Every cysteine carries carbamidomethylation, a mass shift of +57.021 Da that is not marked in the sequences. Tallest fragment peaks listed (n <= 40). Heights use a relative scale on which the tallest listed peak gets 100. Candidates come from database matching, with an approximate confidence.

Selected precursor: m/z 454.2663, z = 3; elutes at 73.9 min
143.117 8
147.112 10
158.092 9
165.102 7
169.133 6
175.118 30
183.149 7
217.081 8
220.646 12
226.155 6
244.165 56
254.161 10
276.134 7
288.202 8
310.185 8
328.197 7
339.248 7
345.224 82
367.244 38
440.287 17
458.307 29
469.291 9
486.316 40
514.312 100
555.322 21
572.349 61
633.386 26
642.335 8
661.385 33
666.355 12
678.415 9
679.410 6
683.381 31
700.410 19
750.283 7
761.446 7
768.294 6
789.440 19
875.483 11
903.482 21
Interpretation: RPLFFQNLGIR
Match confidence: very high
Runners-up: none close
Formula: C64H101N19O14
Calculated mass: 1359.7775 Da
Precursor mass error: -0.3 ppm
Backbone bonds with an ion: 9 of 10
Observed mass: 1359.777 Da
Order not shown by the fragments: R1-P2
Ion assignments:
143.117 8 ?
147.112 10 ?
158.092 9 y1-NH3
165.102 7 ?
169.133 6 ?
175.118 30 y1
183.149 7 ?
217.081 8 ?
220.646 12 ?
226.155 6 ?
244.165 56 ?
254.161 10 b2
276.134 7 int. FQ
288.202 8 y2
310.185 8 ?
328.197 7 y3-NH3
339.248 7 a3
345.224 82 y3
367.244 38 b3
440.287 17 ?
458.307 29 y4
469.291 9 ?
486.316 40 a4
514.312 100 b4
555.322 21 y5-NH3
572.349 61 y5
633.386 26 a5
642.335 8 ?
661.385 33 b5
666.355 12 ?
678.415 9 ?
679.410 6 ?
683.381 31 y6-NH3
700.410 19 y6
750.283 7 ?
761.446 7 a6
768.294 6 ?
789.440 19 b6
875.483 11 a7
903.482 21 b7

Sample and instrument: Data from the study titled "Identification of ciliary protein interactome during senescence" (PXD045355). Species: Homo sapiens. Enzymatic digestion was performed using trypsin. Instrument for these spectra: Q Exactive.